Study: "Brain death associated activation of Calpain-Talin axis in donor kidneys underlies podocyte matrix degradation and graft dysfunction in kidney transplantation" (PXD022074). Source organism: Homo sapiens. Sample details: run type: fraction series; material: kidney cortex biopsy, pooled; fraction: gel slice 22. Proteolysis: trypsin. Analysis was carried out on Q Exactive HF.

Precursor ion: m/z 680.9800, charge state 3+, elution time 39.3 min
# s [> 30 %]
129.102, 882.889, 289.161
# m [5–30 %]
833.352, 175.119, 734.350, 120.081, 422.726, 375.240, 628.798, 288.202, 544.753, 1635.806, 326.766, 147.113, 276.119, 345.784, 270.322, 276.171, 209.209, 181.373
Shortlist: {"FKVGEEFDEDNRGLDNR at M+1": "90%"}
From protein: Retinoid-binding protein 7 (RBP7, Q96R05) | Protein positions: 65-81 | Protein's organism: Homo sapiens | Order not shown by the fragments: F1-K2, G4-D8, E9-D10, N11-D15
Interpreted peaks: 175.119 is y1 +R, 289.161 is y2 +N, 422.726 is y7(2+), 544.753 is y9(2+) +ED, 833.352 is y14(2+), 882.889 is y15(2+) +V, 276.171 is b2 +FK, 375.240 is b3 +V, 120.081 is imm F